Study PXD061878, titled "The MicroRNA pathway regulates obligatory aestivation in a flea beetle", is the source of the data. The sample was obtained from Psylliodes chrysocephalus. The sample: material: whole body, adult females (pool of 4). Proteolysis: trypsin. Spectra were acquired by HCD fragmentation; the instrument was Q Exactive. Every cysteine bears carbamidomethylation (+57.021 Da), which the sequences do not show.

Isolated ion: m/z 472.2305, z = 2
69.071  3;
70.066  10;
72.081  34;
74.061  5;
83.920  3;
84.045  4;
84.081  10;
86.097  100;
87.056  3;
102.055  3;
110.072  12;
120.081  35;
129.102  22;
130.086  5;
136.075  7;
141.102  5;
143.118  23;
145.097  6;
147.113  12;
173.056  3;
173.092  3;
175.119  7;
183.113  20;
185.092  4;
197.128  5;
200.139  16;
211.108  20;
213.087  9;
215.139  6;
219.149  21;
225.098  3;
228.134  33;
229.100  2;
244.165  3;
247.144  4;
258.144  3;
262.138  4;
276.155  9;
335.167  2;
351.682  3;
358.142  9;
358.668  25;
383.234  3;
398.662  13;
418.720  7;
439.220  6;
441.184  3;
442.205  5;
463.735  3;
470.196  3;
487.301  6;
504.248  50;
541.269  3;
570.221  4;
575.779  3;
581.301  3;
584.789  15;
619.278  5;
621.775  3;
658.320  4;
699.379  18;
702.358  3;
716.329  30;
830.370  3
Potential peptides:
#1 INPDPMEK (prob. 0.99)
Modified residues: none
Error: -1.7 ppm
Bond coverage: 6 of 7
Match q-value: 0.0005
Protein match: Piwi (PSYICH_LOCUS14431, A0A9P0D8T4)
Position in protein: 217-224
Species: Psylliodes chrysocephalus
What each peak is:
69.071  3 (?);
70.066  10 (immonium P);
72.081  34 (?);
74.061  5 (?);
83.920  3 (?);
84.045  4 (immonium E-H2O);
84.081  10 (immonium K-NH3);
86.097  100 (immonium L/I);
87.056  3 (immonium N);
102.055  3 (immonium E);
110.072  12 (?);
120.081  35 (?);
129.102  22 (y1-H2O);
130.086  5 (y1-NH3);
136.075  7 (?);
141.102  5 (?);
143.118  23 (?);
145.097  6 (?);
147.113  12 (y1);
173.056  3 (?);
173.092  3 (?);
175.119  7 (?);
183.113  20 (?);
185.092  4 (int. PD-CO);
197.128  5 (?);
200.139  16 (a2);
211.108  20 (b2-NH3);
213.087  9 (int. PD);
215.139  6 (?);
219.149  21 (?);
225.098  3 (?);
228.134  33 (b2);
229.100  2 (int. PM);
244.165  3 (?);
247.144  4 (?);
258.144  3 (y2-H2O);
262.138  4 (?);
276.155  9 (y2);
335.167  2 (?);
351.682  3 (?);
358.142  9 (int. PME);
358.668  25 (y6++);
383.234  3 (?);
398.662  13 (?);
418.720  7 (?);
439.220  6 (?);
441.184  3 (?);
442.205  5 (?);
463.735  3 (?);
470.196  3 (?);
487.301  6 (?);
504.248  50 (y4);
541.269  3 (?);
570.221  4 (int. PDPME);
575.779  3 (?);
581.301  3 (?);
584.789  15 (?);
619.278  5 (y5);
621.775  3 (?);
658.320  4 (?);
699.379  18 (?);
702.358  3 (?);
716.329  30 (y6);
830.370  3 (y7)